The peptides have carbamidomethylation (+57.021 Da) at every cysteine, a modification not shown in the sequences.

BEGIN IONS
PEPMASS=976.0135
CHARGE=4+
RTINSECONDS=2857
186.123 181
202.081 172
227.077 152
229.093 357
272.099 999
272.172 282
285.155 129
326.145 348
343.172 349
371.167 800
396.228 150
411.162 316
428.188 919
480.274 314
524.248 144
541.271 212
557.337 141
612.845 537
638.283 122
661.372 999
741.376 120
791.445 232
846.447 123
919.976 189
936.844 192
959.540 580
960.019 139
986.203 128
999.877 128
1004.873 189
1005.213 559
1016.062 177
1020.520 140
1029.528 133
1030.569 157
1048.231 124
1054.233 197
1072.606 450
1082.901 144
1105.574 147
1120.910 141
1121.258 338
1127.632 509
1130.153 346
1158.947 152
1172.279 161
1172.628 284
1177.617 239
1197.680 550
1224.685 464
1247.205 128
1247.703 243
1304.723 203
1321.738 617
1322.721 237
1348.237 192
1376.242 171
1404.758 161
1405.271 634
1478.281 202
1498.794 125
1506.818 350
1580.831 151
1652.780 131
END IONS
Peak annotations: 272.172 y2; 557.337 y5; 791.445 y7; 396.228 y7^2; 959.540 y9; 480.274 y9^2; 1030.569 y10; 1127.632 y11; 1224.685 y12; 612.845 y12^2; 1321.738 y13; 661.372 y13^2; 1016.062 y19^2; 1072.606 y20^2; 1197.680 y22^2; 1247.205 y23^2; 1376.242 y26^2; 1404.758 y27^2; 936.844 y27^3; 1478.281 y28^2; 1506.818 y29^2; 1004.873 y29^3; 1082.901 y31^3; 1120.910 y32^3; 1177.617 y34^3; 272.099 b3; 371.167 b4; 428.188 b5; 541.271 b6; 1304.723 y13-NH3; 411.162 b5-NH3; 524.248 b6-NH3; 638.283 b7-NH3; 343.172 a4; 202.081 int(NS); 285.155 int(GIN); 1005.213 y29^3 isotope; 1247.703 y23^2 isotope
Candidate peptides:
  [+43.0058]-GGNVGINSFGFGGSNVHIILRPNTQPPPAPAPHATLPR	0.99
Modifications: carbamylation on the N-terminus; Chemical formula: C174H270N54O49; Bond coverage: 21 of 37; Protein match: Fatty acid synthase (FASN, P49327); Protein's organism: Homo sapiens; Measured neutral mass: 3900.025 Da; Stretches of unproven order: G1-N3, S8-F9, G13-N15, H17-I18, L20-Q25, P30-A31, P32-H33, A34-L36, P37-R38

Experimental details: The analysed material came from Homo sapiens. Conditions of this sample: clinical group: histologically normal; time: fetal; material: testis; extract: basic reversed-phase peptide fractionation; method: basic reversed-phase fractionation, LTQ Orbitrap Elite; fraction: 02. The protease here was trypsin. The fragmentation method was HCD.